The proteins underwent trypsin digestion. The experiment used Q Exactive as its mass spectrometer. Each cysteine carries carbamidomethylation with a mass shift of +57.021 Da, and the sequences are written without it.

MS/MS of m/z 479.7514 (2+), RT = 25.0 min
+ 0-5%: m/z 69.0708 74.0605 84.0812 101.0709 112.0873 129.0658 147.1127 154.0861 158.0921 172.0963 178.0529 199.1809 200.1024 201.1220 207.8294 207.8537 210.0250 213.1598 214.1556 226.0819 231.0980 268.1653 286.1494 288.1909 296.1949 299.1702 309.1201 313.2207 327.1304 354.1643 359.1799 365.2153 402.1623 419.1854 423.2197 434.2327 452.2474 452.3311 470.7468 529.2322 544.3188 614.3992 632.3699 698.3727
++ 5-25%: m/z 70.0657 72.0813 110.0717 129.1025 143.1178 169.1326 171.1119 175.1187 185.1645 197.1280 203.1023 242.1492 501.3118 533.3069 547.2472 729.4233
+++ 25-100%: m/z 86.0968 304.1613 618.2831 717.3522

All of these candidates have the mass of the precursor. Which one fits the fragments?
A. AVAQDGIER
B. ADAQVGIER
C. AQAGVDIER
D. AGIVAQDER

The peptide is AGIVAQDER (D).

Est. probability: 0.99
Matched peaks:
* 72.0813 = V immonium
* 86.0968 = L/I immonium
* 101.0709 = a2
* 112.0873 = R-17 immonium
* 129.0658 = b2
* 143.1178 = int GI-28
* 158.0921 = y1-17
* 171.1119 = int GI
* 175.1187 = y1
* 185.1645 = int IV-28
* 200.1024 = int AQ
* 213.1598 = int IV
* 214.1556 = a3
* 242.1492 = b3
* 286.1494 = y2-18
* 299.1702 = int VAQ
* 304.1613 = y2
* 359.1799 = y6^2
* 402.1623 = y3-17
* 419.1854 = y3
* 470.7468 = parent-18^2
* 529.2322 = y4-18
* 547.2472 = y4
* 618.2831 = y5
* 717.3522 = y6
Probably co-isolated: TEPVVTSAR, charge 2, m/z 480.26; its peaks: b2 231.0980, y4 434.2327, y5 533.3069, y6 632.3699, y7 729.4233